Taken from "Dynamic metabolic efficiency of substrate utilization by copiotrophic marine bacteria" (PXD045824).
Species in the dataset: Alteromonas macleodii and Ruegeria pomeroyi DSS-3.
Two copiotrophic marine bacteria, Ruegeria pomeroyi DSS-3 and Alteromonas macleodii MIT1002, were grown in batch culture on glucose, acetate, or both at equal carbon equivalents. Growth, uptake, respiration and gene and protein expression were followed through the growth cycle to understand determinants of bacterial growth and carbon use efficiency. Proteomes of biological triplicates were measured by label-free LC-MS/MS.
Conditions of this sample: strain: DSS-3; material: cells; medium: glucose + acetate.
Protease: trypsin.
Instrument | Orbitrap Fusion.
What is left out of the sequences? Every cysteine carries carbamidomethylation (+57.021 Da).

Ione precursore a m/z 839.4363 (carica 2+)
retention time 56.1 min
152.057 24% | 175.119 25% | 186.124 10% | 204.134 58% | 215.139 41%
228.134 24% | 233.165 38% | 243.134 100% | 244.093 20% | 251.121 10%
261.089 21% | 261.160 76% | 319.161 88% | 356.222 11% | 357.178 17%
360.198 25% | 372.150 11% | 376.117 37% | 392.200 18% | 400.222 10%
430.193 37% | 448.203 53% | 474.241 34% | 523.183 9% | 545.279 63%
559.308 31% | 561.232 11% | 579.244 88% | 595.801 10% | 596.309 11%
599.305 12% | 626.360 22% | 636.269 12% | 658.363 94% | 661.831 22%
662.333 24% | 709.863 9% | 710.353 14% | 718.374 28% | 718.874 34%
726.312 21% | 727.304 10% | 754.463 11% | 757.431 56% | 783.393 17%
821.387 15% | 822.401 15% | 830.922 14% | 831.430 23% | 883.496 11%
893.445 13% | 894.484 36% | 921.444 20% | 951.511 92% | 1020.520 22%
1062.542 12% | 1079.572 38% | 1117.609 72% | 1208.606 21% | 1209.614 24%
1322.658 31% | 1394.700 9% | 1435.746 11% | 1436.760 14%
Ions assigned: 175.12 y1, 360.20 y3, 474.24 y4, 545.28 y5, 658.36 y6, 757.43 y7, 894.48 y8, 951.51 y9, 1079.57 y10, 1208.61 y11, 1322.66 y12, 661.83 y12^2, 1435.75 y13, 718.37 y13^2, 243.13 b2, 356.22 b3, 599.31 b5, 921.44 b8, 1062.54 y10-17, 595.80 y11-18^2, 709.86 y13-17^2, 215.14 a2, 893.45 a8, 830.92 p-17^2, 228.13 internal-IN, 244.09 internal-NE, 357.18 internal-EIN, 372.15 internal-NEQ, 662.33 y12^2 iso1, 718.87 y13^2 iso1, 831.43 p-17^2 iso1, 1209.61 y11 iso1, 1436.76 y13 iso1
Possible sequences: {"IEINEQGHVLANGQR": 0.99}
Modifications: none | Molecular formula: C70H116N24O24 | Calculated monoisotopic mass: 1676.8594 Da | Precursor error: -0.8 ppm | Cleavages seen: 12 of 14 | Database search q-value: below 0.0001 | Residues whose order the peaks leave open: I1-E2, G13-Q14